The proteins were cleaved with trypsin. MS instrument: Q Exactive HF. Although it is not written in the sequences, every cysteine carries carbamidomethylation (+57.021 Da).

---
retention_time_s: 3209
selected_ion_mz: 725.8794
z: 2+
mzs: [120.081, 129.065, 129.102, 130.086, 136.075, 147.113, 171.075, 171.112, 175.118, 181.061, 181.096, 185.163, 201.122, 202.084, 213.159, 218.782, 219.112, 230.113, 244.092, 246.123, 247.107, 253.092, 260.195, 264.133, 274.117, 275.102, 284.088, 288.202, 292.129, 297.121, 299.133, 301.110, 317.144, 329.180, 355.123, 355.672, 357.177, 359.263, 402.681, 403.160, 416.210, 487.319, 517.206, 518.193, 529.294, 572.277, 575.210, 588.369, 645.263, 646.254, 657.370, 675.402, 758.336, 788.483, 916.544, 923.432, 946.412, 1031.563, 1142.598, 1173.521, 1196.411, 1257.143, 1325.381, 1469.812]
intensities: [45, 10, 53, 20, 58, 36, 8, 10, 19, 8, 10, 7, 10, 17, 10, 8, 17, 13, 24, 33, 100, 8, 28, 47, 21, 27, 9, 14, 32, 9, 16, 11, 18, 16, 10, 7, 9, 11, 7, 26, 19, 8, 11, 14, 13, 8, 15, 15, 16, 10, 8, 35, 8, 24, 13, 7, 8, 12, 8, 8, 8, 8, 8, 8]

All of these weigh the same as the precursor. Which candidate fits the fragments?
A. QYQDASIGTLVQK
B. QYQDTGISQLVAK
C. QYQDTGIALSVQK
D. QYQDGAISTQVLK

D

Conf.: 0.99
Annotated peaks: 129.065: int GA; 129.102: y1-H2O; 130.086: y1-NH3; 136.075: Imm-Y; 147.113: y1; 185.163: int VL-CO; 201.122: int IS; 213.159: int VL; 230.113: int TQ; 244.092: int QD; 260.195: y2; 264.133: a2; 274.117: b2-H2O; 275.102: b2-NH3; 292.129: b2; 299.133: int STQ-H2O; 301.110: int QDG; 317.144: int STQ; 329.180: int TQV; 357.177: int DGAI; 359.263: y3; 403.160: b3-NH3; 416.210: int STQV; 487.319: y4; 517.206: b4-H2O; 518.193: b4-NH3; 575.210: b5-NH3; 588.369: y5; 645.263: b6-H2O; 646.254: b6-NH3; 675.402: y6; 758.336: b7-H2O; 788.483: y7; 916.544: y9; 946.412: b9-H2O; 1031.563: y10; 1142.598: y11-NH3